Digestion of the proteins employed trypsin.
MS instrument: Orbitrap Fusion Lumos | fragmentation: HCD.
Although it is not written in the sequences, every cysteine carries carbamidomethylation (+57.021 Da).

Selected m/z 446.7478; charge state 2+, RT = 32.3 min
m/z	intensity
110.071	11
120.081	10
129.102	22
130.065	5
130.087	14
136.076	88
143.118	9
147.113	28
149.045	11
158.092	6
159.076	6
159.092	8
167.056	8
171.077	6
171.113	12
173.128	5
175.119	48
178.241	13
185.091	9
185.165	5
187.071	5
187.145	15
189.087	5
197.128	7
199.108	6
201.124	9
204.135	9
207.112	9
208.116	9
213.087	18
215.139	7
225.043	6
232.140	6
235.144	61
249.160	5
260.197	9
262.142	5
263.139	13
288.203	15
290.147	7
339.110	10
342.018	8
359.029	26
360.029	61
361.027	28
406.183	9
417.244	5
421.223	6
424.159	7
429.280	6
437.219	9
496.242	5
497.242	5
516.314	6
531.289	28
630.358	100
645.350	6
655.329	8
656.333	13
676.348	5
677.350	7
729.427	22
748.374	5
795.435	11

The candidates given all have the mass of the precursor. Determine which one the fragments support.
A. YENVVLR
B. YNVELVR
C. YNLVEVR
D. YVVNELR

D, that is, YVVNELR.

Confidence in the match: very high, 99%
Fragment annotation: y1 at 175.119; y2 at 288.203; y3 at 417.244; y4 at 531.289; y5 at 630.358; y6 at 729.427; b2 at 263.139; y1-NH3 at 158.092; a2 at 235.144; imm Y at 136.076